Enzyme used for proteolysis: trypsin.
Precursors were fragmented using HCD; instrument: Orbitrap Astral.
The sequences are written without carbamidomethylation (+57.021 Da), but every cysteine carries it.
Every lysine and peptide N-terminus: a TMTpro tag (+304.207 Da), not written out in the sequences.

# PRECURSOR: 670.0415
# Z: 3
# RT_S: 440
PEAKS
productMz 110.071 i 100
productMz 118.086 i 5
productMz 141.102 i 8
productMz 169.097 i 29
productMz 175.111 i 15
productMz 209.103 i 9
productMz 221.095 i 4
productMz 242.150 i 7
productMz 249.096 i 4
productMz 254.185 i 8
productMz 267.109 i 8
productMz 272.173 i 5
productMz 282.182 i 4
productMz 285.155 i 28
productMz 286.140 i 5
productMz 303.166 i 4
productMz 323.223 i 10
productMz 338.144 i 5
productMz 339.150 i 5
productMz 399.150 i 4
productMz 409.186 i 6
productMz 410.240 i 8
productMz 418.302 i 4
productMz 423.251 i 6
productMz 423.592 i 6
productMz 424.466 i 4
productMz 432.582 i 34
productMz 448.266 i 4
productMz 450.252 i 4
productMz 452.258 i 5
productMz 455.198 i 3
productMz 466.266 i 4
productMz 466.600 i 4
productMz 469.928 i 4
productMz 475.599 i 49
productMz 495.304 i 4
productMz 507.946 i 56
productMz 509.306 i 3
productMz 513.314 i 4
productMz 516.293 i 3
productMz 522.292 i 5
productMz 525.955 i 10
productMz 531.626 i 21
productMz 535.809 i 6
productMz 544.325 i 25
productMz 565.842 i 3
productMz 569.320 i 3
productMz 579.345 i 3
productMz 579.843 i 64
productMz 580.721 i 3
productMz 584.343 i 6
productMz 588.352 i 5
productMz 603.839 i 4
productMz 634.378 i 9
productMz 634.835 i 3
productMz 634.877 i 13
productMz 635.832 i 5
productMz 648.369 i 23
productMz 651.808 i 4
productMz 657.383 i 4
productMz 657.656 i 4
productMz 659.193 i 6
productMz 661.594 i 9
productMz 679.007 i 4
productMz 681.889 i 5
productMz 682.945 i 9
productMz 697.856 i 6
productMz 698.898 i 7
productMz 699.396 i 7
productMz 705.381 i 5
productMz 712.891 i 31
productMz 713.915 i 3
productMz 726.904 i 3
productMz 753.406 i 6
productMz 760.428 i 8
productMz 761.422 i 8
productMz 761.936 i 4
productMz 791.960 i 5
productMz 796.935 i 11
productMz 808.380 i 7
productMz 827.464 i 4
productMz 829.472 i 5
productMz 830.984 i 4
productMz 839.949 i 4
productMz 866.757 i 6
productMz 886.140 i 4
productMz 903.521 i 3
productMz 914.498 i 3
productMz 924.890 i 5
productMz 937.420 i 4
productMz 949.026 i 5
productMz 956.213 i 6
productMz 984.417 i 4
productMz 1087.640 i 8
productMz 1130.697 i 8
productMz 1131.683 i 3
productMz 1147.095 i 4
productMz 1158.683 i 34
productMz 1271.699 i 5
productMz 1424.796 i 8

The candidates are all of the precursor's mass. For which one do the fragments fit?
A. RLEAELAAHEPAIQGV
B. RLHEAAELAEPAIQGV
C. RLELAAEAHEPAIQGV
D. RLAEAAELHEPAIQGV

The peptide is RLEAELAAHEPAIQGV (A). Tally of matched b and y ions: 15 for A, 9 for B, 13 for C and 12 for D.

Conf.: very high, 99%
Matched peaks: Imm-H (110.071) | y(1) (118.086) | y(2) (175.111) | internal PAI (282.182) | y(3)-H2O (285.155) | y(3)-NH3 (286.140) | y(3) (303.166) | internal AHE (338.144) | internal AAHE (409.186) | internal PAIQ (410.240) | b(5)++ (452.258) | b(7)-NH3++ (535.809) | b(7)++ (544.325) | b(8)++ (579.843) | y(6) (584.343) | b(9)++ (648.369) | b(10)++ (712.891) | b(11)++ (761.422) | b(12)++ (796.935) | b(5) (903.521) | b(7) (1087.640) | b(8) (1158.683) | b(10) (1424.796)